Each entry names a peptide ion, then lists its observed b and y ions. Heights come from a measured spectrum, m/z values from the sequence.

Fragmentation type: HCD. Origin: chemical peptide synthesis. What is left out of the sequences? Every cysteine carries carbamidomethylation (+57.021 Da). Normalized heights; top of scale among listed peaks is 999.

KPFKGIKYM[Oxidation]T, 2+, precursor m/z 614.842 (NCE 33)
<peaks>
mz 120.0655 intens 191 (y1)
mz 226.1550 intens 672 (b2)
mz 267.1009 intens 547 (y2)
mz 373.2234 intens 625 (b3)
mz 400.2631 intens 65 (b7^2)
mz 428.7335 intens 136 (y7^2)
mz 430.1642 intens 267 (y3)
mz 481.7947 intens 246 (b8^2)
mz 501.3184 intens 200 (b4)
mz 502.2677 intens 123 (y8^2)
mz 550.7941 intens 999 (y9^2)
mz 555.3124 intens 509 (b9^2)
mz 558.2592 intens 416 (y4)
mz 558.3398 intens 50 (b5)
mz 671.4239 intens 466 (b6)
mz 728.3647 intens 645 (y6)
mz 799.5189 intens 297 (b7)
mz 856.4597 intens 508 (y7)
mz 962.5822 intens 211 (b8)
mz 1003.5281 intens 415 (y8)
mz 1100.5809 intens 585 (y9)
</peaks>

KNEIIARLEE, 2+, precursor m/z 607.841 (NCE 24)
<peaks>
mz 148.0604 intens 88 (y1)
mz 243.1452 intens 143 (b2)
mz 277.1030 intens 36 (y2)
mz 372.1878 intens 151 (b3)
mz 390.1871 intens 62 (y3)
mz 469.7927 intens 55 (b8^2)
mz 485.2718 intens 187 (b4)
mz 534.3140 intens 538 (b9^2)
mz 543.7931 intens 45 (y9^2)
mz 546.2882 intens 87 (y4)
mz 598.3559 intens 158 (b5)
mz 617.3253 intens 389 (y5)
mz 669.3930 intens 50 (b6)
mz 730.4094 intens 549 (y6)
mz 825.4941 intens 46 (b7)
mz 843.4935 intens 358 (y7)
mz 972.5360 intens 421 (y8)
mz 1067.6207 intens 30 (b9)
mz 1086.5790 intens 999 (y9)
</peaks>

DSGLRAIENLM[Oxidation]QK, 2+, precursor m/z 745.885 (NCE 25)
<peaks>
mz 147.1128 intens 104 (y1)
mz 260.0877 intens 11 (b3)
mz 275.1714 intens 143 (y2)
mz 373.1718 intens 12 (b4)
mz 422.2068 intens 111 (y3)
mz 478.7434 intens 28 (b9^2)
mz 529.2729 intens 50 (b5)
mz 535.2855 intens 101 (b10^2)
mz 535.2908 intens 101 (y4)
mz 600.3100 intens 22 (b6)
mz 608.8032 intens 55 (b11^2)
mz 644.8557 intens 23 (y11^2)
mz 649.3338 intens 130 (y5)
mz 672.8325 intens 63 (b12^2)
mz 688.3718 intens 999 (y12^2)
mz 713.3940 intens 143 (b7)
mz 778.3763 intens 75 (y6)
mz 842.4366 intens 187 (b8)
mz 891.4604 intens 14 (y7)
mz 956.4796 intens 94 (b9)
mz 962.4976 intens 29 (y8)
mz 1069.5636 intens 156 (b10)
mz 1118.5986 intens 8 (y9)
mz 1216.5990 intens 174 (b11)
mz 1344.6576 intens 62 (b12)
</peaks>

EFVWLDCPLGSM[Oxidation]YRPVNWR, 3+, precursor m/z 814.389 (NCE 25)
<peaks>
mz 175.1190 intens 57 (y1)
mz 277.1183 intens 933 (b2)
mz 376.1867 intens 504 (b3)
mz 562.2660 intens 192 (b4)
mz 641.3115 intens 136 (y10^2)
mz 675.3501 intens 140 (b5)
mz 746.3799 intens 492 (y12^2)
mz 790.3770 intens 46 (b6)
mz 826.3952 intens 638 (y13^2)
mz 883.9087 intens 999 (y14^2)
mz 885.9025 intens 66 (b14^2)
mz 940.4507 intens 826 (y15^2)
mz 1033.4904 intens 695 (y16^2)
mz 1083.0245 intens 71 (y17^2)
</peaks>

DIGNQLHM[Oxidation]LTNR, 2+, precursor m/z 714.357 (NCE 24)
<peaks>
mz 175.1190 intens 239 (y1)
mz 229.1183 intens 121 (b2)
mz 390.2096 intens 155 (y3)
mz 400.1827 intens 124 (b4)
mz 528.2413 intens 186 (b5)
mz 571.7904 intens 243 (y9^2)
mz 600.3011 intens 939 (y10^2)
mz 641.3253 intens 181 (b6)
mz 650.3290 intens 274 (y5)
mz 656.8431 intens 999 (y11^2)
mz 778.3842 intens 187 (b7)
mz 787.3879 intens 464 (y6)
mz 900.4720 intens 241 (y7)
mz 1028.5305 intens 150 (y8)
mz 1038.5037 intens 159 (b9)
</peaks>